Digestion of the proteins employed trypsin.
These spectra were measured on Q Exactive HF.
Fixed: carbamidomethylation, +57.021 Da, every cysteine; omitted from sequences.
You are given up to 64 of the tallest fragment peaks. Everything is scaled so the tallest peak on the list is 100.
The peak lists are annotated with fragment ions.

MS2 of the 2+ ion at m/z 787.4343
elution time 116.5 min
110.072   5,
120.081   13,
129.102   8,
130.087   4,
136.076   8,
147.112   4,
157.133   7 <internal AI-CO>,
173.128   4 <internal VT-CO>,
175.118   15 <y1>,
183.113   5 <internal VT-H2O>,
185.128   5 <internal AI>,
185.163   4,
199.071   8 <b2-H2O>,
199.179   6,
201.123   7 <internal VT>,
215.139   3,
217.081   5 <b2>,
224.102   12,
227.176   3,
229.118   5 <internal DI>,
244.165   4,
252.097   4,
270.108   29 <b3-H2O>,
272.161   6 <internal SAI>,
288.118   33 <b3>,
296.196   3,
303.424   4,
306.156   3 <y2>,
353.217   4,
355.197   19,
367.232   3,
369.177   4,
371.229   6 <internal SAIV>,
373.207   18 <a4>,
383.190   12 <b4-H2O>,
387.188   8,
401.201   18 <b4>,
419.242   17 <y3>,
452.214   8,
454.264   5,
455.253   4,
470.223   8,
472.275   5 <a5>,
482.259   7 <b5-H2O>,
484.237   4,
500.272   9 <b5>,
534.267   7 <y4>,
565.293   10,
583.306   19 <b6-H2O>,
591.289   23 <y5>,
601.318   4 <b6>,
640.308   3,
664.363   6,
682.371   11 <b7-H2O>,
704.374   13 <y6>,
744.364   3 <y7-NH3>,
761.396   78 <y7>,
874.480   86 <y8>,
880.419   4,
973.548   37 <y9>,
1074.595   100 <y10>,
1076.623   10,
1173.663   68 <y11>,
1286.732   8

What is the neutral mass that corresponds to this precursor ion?
The m/z less the proton mass (1.00728), all multiplied by 2, is 1572.854 Da.

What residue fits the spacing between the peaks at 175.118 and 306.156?
The step is 131.038; methionine (M) has residue mass 131.040 and matches it.

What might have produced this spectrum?
ESAIVTVIGLGDIMR - firm, 99%